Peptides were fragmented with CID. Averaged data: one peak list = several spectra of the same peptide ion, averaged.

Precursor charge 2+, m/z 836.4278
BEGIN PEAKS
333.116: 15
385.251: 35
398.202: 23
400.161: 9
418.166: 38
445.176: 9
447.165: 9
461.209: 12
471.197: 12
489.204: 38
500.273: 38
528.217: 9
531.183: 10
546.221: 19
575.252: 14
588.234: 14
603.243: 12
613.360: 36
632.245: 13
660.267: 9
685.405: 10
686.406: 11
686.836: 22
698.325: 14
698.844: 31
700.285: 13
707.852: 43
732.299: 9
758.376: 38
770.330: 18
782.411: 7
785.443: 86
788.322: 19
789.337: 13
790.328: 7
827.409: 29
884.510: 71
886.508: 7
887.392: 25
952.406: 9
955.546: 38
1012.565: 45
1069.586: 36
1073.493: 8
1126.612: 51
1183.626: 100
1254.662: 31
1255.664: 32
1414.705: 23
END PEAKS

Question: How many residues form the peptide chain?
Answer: Residues: 18.

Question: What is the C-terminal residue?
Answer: Arginine, symbol R.

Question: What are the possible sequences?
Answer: GVTC[+57.0215]AGGGGAVTAIDLPR
Estimated probability: 99%

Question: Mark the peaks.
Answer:
m/z 333.116: internal-TC[+57.0215]A
m/z 385.251: y3
m/z 400.161: b4-H2O
m/z 418.166: b4
m/z 461.209: a5
m/z 471.197: b5-H2O
m/z 489.204: b5
m/z 500.273: y4
m/z 528.217: b6-H2O
m/z 546.221: b6
m/z 575.252: a7
m/z 603.243: b7
m/z 613.360: y5
m/z 660.267: b8
m/z 698.844: y15-H2O^2
m/z 707.852: y15^2
m/z 758.376: y16^2
m/z 785.443: y7
m/z 788.322: b10
m/z 789.337: b10+i
m/z 790.328: b10+2i
m/z 827.409: parent-H2O^2
m/z 884.510: y8
m/z 887.392: b11
m/z 955.546: y9
m/z 1012.565: y10
m/z 1069.586: y11
m/z 1126.612: y12
m/z 1183.626: y13
m/z 1254.662: y14
m/z 1255.664: y14+i
m/z 1414.705: y15

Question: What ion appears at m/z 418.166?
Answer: The peak at m/z 418.166 is b4: the first 4 residues (GVTC), charge 1+.

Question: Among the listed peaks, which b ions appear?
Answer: b4, b5, b6, b7, b8, b10 and b11.